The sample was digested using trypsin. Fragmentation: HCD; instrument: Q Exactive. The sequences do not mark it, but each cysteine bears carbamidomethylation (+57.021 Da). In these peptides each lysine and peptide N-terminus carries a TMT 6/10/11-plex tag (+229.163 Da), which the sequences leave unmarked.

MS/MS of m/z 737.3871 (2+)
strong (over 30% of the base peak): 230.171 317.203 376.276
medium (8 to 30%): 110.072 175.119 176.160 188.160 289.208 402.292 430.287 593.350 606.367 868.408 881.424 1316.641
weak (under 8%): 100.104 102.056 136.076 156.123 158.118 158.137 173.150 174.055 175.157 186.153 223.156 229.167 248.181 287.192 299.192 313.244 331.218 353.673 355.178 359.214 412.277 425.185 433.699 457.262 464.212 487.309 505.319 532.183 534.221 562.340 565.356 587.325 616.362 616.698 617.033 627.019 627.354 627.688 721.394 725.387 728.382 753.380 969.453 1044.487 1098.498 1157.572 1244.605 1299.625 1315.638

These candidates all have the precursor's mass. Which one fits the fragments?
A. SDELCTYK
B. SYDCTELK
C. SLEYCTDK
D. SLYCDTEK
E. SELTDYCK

Selected: D, SLYCDTEK.

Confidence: 99%
Marked peaks: 376.276 [y1], 505.319 [y2], 606.367 [y3], 721.394 [y4], 881.424 [y5], 1044.487 [y6], 1157.572 [y7], 317.203 [b1], 430.287 [b2], 593.350 [b3], 753.380 [b4], 868.408 [b5], 969.453 [b6], 1098.498 [b7], 487.309 [y2-H2O], 412.277 [b2-H2O], 289.208 [a1], 402.292 [a2], 565.356 [a3], 725.387 [a4], 728.382 [precursor-H2O++], 102.056 [immonium E], 136.076 [immonium Y], 230.171 [whole tag]